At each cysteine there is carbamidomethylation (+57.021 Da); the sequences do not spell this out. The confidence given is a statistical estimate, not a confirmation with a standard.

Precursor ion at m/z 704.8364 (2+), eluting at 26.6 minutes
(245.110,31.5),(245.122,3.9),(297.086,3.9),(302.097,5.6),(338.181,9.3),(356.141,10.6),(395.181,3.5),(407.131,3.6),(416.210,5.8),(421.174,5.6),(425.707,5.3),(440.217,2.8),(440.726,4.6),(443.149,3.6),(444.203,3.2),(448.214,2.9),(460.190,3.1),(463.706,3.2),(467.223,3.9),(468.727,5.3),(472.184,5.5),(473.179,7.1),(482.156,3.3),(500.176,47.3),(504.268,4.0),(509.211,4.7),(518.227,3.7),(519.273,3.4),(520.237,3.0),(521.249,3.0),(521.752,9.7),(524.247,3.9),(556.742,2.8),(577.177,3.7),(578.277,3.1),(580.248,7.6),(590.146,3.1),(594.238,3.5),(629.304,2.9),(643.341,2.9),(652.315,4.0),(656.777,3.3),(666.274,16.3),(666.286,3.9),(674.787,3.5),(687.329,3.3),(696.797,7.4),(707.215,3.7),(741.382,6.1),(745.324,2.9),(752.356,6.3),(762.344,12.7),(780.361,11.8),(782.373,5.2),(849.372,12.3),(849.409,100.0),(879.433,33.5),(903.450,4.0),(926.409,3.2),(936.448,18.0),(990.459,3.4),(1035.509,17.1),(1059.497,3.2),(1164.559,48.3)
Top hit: AHGAGDASLVGVEPE (99%)
Mods: none
Chemical formula: C59H93N17O23
Calculated mass: 1407.6630 Da
Error: -3.4 ppm
Bond coverage: 7 of 14
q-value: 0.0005
Source protein: Catalase-peroxidase (katG, O31066)
Species: Caulobacter vibrioides
Precursor neutral mass: 1407.658 Da
Marked peaks: y2 = 245.110, y6 = 629.304, b6 = 509.211, b7 = 580.248, b9 = 780.361, b10 = 879.433, b10^2 = 440.217, b11 = 936.448, b11^2 = 468.727, b12 = 1035.509, b13 = 1164.559, y3-18 = 356.141, b9-18 = 762.344

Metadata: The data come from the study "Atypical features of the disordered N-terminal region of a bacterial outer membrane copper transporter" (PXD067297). The sample material stems from Caulobacter vibrioides NA1000. Proteins were subjected to digestion with trypsin. The data come from timsTOF Pro.